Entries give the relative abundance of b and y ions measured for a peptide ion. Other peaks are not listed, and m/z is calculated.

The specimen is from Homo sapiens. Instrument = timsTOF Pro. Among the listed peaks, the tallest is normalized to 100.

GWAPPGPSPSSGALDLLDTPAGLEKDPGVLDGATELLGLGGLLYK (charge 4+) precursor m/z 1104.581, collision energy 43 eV
423.26 : 59 y3
593.37 : 81 y5
650.39 : 100 y6
674.40 : 41 y13(2+)
750.36 : 73 b8
763.47 : 78 y7
820.49 : 67 y8
866.50 : 86 y17(2+)
933.58 : 95 y9
1046.66 : 59 y10
1175.70 : 35 y11
1214.67 : 65 y24(2+)
1265.63 : 12 b26(2+)

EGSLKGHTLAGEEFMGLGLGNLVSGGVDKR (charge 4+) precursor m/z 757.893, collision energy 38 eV
274.10 : 6 b3
359.70 : 61 y7(2+)
465.77 : 72 y9(2+)
574.33 : 91 y5
590.80 : 100 b12(2+)
631.35 : 35 y6
718.38 : 61 y7
721.41 : 51 y15(2+)
786.93 : 53 y16(2+)
817.45 : 72 y8
822.89 : 42 b16(2+)
907.94 : 43 b18(2+)
964.48 : 28 b19(2+)
1050.01 : 57 b21(2+)
1101.60 : 36 y11

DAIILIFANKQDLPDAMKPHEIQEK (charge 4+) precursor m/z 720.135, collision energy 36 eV
413.24 : 50 b4
517.30 : 48 y4
526.32 : 64 b5
605.82 : 100 y10(2+)
639.41 : 40 b6
646.34 : 22 y5
663.33 : 6 y11(2+)
711.86 : 37 y12(2+)
783.40 : 23 y6
786.48 : 39 b7
880.45 : 68 y7
1120.06 : 69 y19(2+)
1210.62 : 38 y10

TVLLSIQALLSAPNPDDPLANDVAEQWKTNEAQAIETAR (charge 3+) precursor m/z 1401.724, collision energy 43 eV
589.33 : 38 y5
660.37 : 28 y6
666.35 : 100 y12(2+)
755.47 : 17 b7
826.50 : 36 b8
859.46 : 54 y8
887.94 : 48 y15(2+)
988.51 : 33 y9
1052.67 : 36 b10
1123.05 : 58 y20(2+)
1139.70 : 27 b11
1210.74 : 42 b12
1228.11 : 37 y22(2+)
1331.69 : 15 y12
1497.22 : 36 y27(2+)

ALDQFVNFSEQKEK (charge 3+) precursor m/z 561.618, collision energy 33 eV
276.16 : 45 y2
300.16 : 87 b3
404.25 : 51 y3
428.21 : 10 b4
505.25 : 61 y8(2+)
532.31 : 100 y4
554.79 : 42 y9(2+)
628.32 : 65 y10(2+)
661.35 : 29 y5
748.38 : 58 y6
749.86 : 42 y12(2+)
788.39 : 11 b7
895.45 : 44 y7
1009.49 : 53 y8
1108.56 : 63 y9
1255.63 : 20 y10

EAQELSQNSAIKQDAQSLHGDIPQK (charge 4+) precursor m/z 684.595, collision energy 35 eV
275.17 : 50 y2
329.15 : 72 b3
372.22 : 71 y3
397.71 : 86 y7(2+)
458.19 : 45 b4
485.31 : 69 y4
654.83 : 76 y12(2+)
657.36 : 74 y6
718.86 : 65 y13(2+)
782.91 : 81 y14(2+)
794.42 : 44 y7
839.45 : 64 y15(2+)
918.48 : 100 y17(2+)
994.53 : 40 y9
1039.53 : 68 y19(2+)
1068.52 : 66 b20(2+)
1122.59 : 18 y10
1193.63 : 43 y11
1436.71 : 43 y13

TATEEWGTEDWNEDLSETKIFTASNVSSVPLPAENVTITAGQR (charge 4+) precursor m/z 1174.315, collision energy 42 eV
274.14 : 64 b3
403.18 : 44 b4
532.22 : 58 b5
532.28 : 56 y5
628.83 : 64 y12(2+)
645.37 : 29 y6
718.30 : 12 b6
733.90 : 100 y14(2+)
746.42 : 65 y7
775.33 : 27 b7
783.44 : 77 y15(2+)
845.48 : 64 y8
870.47 : 58 y17(2+)
876.37 : 23 b8
920.00 : 55 y18(2+)
959.53 : 34 y9
1088.57 : 15 y10
1120.44 : 43 b10
1168.51 : 35 b20(2+)
1242.05 : 48 b21(2+)
1256.66 : 39 y12
1292.57 : 26 b22(2+)
1371.61 : 31 b24(2+)
1466.80 : 28 y14

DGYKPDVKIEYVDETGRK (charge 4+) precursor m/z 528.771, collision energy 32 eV
461.28 : 85 y4
484.25 : 100 y8(2+)
590.33 : 100 y5
676.29 : 57 b6
705.35 : 85 y6
775.36 : 53 b7
804.42 : 28 y7
824.93 : 59 y14(2+)
967.48 : 80 y8

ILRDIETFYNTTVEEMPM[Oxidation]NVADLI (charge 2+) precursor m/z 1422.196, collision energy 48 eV
431.25 : 100 y4
611.39 : 24 b5
644.36 : 90 y6
888.45 : 46 y8
988.55 : 81 b8
1019.49 : 25 y9
1148.53 : 94 y10
1151.61 : 46 b9
1477.69 : 49 y13

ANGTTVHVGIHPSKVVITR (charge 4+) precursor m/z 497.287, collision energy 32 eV
488.32 : 74 y4
518.82 : 86 y9(2+)
587.39 : 80 y5
653.40 : 100 y12(2+)
715.48 : 63 y6
721.93 : 89 y13(2+)
802.51 : 88 y7
899.57 : 75 y8
1036.63 : 65 y9
1087.56 : 58 b11
1206.73 : 63 y11

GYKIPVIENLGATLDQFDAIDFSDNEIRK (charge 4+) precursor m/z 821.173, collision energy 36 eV
416.30 : 50 y3
431.22 : 100 y7(2+)
462.27 : 72 b4
507.78 : 71 b9(2+)
559.32 : 58 b5
564.33 : 64 b10(2+)
618.81 : 47 y10(2+)
628.36 : 29 b12(2+)
658.39 : 47 b6
659.38 : 58 y5
678.88 : 66 b13(2+)
711.85 : 51 y12(2+)
771.48 : 64 b7
774.41 : 65 y6
785.38 : 51 y13(2+)
849.41 : 55 y14(2+)
861.44 : 76 y7
900.52 : 62 b8
906.92 : 95 y15(2+)
963.47 : 47 y16(2+)
1008.51 : 43 y8
1013.99 : 80 y17(2+)
1014.56 : 36 b9
1078.02 : 31 y19(2+)
1123.54 : 48 y9
1127.65 : 7 b10
1236.62 : 48 y10
1254.64 : 7 b23(2+)
1255.70 : 59 b12
1307.66 : 61 y11
1356.75 : 15 b13
1422.69 : 21 y12
1569.75 : 31 y13